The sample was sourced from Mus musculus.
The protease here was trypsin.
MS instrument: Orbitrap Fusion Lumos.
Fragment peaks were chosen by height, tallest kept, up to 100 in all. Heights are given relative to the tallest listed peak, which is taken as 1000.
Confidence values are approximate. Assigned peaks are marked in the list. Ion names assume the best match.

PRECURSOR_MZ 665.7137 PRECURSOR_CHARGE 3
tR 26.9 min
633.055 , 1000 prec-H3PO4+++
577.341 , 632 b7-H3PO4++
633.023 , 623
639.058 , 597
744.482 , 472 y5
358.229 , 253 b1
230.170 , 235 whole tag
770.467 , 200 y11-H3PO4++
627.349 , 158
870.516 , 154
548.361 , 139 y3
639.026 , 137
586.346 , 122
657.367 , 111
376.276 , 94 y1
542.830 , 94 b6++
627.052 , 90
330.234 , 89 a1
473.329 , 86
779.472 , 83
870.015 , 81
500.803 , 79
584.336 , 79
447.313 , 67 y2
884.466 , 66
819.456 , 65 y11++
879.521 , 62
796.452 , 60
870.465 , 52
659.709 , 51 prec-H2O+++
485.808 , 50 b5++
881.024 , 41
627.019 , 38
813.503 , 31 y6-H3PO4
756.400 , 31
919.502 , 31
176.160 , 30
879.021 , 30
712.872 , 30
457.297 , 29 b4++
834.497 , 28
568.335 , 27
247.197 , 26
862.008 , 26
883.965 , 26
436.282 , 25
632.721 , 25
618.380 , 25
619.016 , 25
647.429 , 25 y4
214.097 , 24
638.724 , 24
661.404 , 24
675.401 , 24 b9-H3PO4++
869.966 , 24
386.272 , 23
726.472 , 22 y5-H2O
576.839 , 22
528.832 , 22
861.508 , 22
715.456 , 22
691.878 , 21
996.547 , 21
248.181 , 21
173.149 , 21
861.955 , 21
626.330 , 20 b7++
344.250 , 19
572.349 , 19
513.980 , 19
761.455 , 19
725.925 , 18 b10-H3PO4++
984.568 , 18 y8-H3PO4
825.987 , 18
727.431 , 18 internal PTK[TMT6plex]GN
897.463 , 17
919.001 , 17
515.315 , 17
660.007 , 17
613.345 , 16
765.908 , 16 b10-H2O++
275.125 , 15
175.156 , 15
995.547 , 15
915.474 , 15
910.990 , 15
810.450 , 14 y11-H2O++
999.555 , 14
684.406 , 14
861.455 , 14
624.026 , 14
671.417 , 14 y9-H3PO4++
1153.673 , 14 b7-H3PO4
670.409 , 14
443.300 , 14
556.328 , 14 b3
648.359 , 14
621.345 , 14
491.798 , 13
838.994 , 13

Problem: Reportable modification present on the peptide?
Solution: Yes, specifically a TMT 6/10/11-plex tag on the N-terminus, a TMT 6/10/11-plex tag on K4, phosphorylation on S7 and a TMT 6/10/11-plex tag on K12.

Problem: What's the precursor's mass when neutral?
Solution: Result 1994.119 Da; calc: (m/z − 1.00728) × 3.

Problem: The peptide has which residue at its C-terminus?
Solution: K = lysine.

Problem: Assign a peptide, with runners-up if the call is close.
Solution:
#1 [TMT6plex]-QPTK[TMT6plex]GNS[Phospho]PVTAK[TMT6plex] (prob. 0.99)

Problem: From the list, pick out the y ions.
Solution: y1, y2, y3, y4, y5 and y11.

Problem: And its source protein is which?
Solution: p21-activated protein kinase-interacting protein 1 (Pak1ip1, Q9DCE5), residues 355 to 366.

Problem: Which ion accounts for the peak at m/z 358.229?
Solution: m/z 358.229: b1, the first residue (Q), charge 1+.

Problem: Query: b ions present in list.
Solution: b1, b3, b4, b5, b6 and b7.